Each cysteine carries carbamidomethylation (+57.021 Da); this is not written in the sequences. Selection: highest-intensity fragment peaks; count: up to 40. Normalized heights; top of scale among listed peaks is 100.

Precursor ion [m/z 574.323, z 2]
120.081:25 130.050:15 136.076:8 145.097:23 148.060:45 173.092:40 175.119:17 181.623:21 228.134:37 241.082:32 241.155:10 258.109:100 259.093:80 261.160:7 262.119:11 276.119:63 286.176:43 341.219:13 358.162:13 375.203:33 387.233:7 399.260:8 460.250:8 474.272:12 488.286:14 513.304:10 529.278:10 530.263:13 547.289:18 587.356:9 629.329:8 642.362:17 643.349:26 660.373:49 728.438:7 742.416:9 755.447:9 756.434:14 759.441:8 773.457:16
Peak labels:
- 148.06: y1+
- 276.12: y2+
- 173.09: b2+
- 286.18: b3+
- 399.26: b4+
- 513.30: b5+
- 660.37: b6+
- 773.46: b7+
- 130.05: y1-H2O+
- 258.11: y2-H2O+
- 259.09: y2-NH3+
- 358.16: y3-NH3+
- 642.36: b6-H2O+
- 643.35: b6-NH3+
- 755.45: b7-H2O+
- 756.43: b7-NH3+
- 145.10: a2+
- 228.13: int(IN)
- 261.16: int(FL)
- 262.12: int(NF)
- 341.22: int(LIN)
- 375.20: int(INF)
- 474.27: int(NFLV)
- 488.29: int(LINF)
- 120.08: immonium F
Peptide: TALINFLVQE
Confidence: 0.99
Modified residues: none
Formula: C53H86N12O16
Calculated monoisotopic mass: 1146.6285 Da
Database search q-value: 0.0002
Taxon: Cricetulus griseus
Measured neutral mass: 1146.631 Da
Residues whose order the peaks leave open: T1-A2

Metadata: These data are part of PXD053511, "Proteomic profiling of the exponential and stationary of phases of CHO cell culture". This one is from Cricetulus griseus. Sample details: strain: CHO-K1GS (non-antibody producing); material: cell pellet; medium: CD FortiCHO with 4 mM L-glutamine; treatment: cycloheximide before harvest; dose: 100 µg/ml for 5 min; time: 96 h (exponential phase). The digesting enzyme was trypsin. The peptide ions were fragmented by HCD; the mass spectrometer was Orbitrap Eclipse.